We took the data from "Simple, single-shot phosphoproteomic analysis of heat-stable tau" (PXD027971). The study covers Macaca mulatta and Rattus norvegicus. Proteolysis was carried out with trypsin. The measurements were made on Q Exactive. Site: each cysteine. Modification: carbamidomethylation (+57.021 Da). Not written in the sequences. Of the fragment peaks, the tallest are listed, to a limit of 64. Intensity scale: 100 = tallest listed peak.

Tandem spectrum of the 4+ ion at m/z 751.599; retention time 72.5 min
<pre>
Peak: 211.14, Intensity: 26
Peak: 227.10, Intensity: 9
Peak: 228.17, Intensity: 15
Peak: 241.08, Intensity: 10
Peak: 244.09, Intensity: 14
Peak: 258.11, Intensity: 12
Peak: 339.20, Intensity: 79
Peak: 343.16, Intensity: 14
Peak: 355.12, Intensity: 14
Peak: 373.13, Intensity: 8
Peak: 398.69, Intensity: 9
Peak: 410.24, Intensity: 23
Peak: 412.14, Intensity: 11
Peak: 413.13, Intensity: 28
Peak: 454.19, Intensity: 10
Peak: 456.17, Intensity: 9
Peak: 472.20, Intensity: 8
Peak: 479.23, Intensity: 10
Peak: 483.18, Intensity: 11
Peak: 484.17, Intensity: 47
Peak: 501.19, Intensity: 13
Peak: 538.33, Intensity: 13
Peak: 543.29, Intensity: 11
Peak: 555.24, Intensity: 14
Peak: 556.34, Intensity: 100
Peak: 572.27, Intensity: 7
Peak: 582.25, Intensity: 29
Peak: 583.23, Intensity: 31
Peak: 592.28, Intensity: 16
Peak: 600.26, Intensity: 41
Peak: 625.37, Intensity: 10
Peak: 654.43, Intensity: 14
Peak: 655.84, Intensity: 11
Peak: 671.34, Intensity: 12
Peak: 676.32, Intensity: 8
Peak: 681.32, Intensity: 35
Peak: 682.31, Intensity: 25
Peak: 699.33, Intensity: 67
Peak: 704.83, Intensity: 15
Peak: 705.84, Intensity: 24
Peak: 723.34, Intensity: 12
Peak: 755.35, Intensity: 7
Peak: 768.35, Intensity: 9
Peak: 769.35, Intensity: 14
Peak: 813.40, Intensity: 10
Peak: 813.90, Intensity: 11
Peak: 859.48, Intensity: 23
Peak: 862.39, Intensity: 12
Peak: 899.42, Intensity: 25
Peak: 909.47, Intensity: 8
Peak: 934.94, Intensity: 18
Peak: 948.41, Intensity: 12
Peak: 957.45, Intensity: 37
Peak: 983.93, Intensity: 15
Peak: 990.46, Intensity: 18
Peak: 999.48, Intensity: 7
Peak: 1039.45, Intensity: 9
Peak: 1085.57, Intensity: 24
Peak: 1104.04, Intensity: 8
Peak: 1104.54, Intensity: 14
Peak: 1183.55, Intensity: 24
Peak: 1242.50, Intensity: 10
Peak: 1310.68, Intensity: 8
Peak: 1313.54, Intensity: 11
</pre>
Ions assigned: 556.34 -> y5 | 339.20 -> int PLQ | 957.45 -> y8 | 681.32 -> b7-NH3 | 582.25 -> b6-NH3 | 211.14 -> int PL | 899.42 -> y18-H3PO4^2+ | 1183.55 -> y10 | 1085.57 -> y10-H3PO4 | 410.24 -> int PLQA | 859.48 -> y8-H3PO4 | 934.94 -> y19-H3PO4^2+ | 592.28 -> y10^2+ | 983.93 -> y19^2+ | 704.83 -> y13^2+ | 355.12 -> b3-NH3 | 1104.54 -> y22-H3PO4^2+ iso1 | 244.09 -> int EN | 769.35 -> y14^2+ | 538.33 -> y5-H2O | 862.39 -> y16^2+ | 723.34 -> y6 | 948.41 -> y18^2+ | 258.11 -> b2 | 813.90 -> y16-H3PO4^2+ iso1 | 655.84 -> y13-H3PO4^2+ | 483.18 -> b5-NH3 | 543.29 -> y10-H3PO4^2+ | 412.14 -> b4-NH3 | 625.37 -> y6-H3PO4 | 241.08 -> b2-NH3 | 813.40 -> y16-H3PO4^2+ | 479.23 -> y8^2+ | 227.10 -> int PE | 1039.45 -> y20-NH3^2+ | 676.32 -> y12^2+ | 1310.68 -> y13-H3PO4 | 1104.04 -> y22-H3PO4^2+ | 373.13 -> int GEEG
Assignment: QENGAVVPLQAGDGEEGPAPEPHS(ph)PPSKK picked at isotope +1
P(correct): 90%
Alternatives: none in contention
Calculated mass: 3001.3819 Da
Matched intensity: 62%
Cleavages seen: 11 of 28
Residues whose order the peaks leave open: Q1-E2, N3-Q10, G12-D13, G14-E15, P18-A19, P20-E21, P22-H23, P25-K29